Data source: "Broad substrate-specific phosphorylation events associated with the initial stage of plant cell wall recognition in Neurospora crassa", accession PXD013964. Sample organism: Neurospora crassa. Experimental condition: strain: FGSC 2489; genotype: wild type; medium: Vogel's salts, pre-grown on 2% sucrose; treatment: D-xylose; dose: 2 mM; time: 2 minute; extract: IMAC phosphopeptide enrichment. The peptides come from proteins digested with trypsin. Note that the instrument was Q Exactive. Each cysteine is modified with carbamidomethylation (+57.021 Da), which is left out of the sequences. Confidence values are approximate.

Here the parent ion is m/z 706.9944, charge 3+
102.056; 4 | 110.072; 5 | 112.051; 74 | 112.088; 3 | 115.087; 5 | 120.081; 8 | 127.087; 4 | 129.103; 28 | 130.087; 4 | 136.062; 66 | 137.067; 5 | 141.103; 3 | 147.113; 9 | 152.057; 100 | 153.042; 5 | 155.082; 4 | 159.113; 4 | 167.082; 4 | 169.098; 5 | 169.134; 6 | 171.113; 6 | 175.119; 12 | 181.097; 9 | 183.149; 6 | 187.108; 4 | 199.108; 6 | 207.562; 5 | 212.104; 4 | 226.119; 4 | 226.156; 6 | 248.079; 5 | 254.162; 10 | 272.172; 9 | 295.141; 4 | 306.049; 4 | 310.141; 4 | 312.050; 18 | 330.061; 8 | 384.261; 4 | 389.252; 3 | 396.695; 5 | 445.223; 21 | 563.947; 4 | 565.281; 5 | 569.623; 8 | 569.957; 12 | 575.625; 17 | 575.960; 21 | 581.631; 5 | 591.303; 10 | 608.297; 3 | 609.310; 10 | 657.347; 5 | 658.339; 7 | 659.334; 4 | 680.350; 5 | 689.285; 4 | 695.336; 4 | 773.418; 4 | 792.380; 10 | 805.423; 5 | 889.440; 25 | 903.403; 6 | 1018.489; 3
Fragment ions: y1 +R = 175.119; y6 = 608.297; y7 +S = 695.336; y8 +P = 792.380; y8^2 = 396.695; y9 +P = 889.440; y9^2 = 445.223; y10 +E = 1018.489; b2 +KP = 226.156; b8 = 903.403; b8-98 = 805.423; immonium E = 102.056; immonium R-17 = 112.088
Candidate peptides:
  KPS[Phospho]IEGPNPTEPPSTSASSR, 80%
  KPSIEGPNPT[Phospho]EPPSTSASSR, 5%
The doubt is over which residue is modified.
Protein match: ATP-binding cassette transporter (NCU10009, Q7S0J7) | Measured neutral mass: 2117.961 Da